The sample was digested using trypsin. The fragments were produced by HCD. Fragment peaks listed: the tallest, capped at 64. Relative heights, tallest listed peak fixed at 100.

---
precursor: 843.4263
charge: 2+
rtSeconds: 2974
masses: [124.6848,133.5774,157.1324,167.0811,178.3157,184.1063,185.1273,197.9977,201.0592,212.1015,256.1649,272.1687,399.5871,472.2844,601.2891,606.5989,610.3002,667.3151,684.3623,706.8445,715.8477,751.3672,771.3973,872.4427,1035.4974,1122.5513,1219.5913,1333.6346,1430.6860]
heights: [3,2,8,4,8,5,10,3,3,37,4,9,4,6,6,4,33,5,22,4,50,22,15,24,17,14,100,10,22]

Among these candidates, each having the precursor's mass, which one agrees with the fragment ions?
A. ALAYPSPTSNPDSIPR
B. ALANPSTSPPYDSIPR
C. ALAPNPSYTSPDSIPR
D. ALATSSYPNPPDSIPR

C
The number of matched b and y ions is 8 for A, 9 for B, 16 for C and 8 for D.

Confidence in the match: 99%
Labelled peaks:
* 272.17 = y2
* 472.28 = y4
* 684.36 = y6
* 771.40 = y7
* 872.44 = y8
* 1035.50 = y9
* 1122.55 = y10
* 1219.59 = y11
* 610.30 = y11(2+)
* 1333.63 = y12
* 667.32 = y12(2+)
* 1430.69 = y13
* 715.85 = y13(2+)
* 751.37 = y14(2+)
* 185.13 = b2
* 256.16 = b3
* 601.29 = y11-H2O(2+)
* 706.84 = y13-H2O(2+)
* 157.13 = a2
* 184.11 = internal PN-CO
* 212.10 = internal PN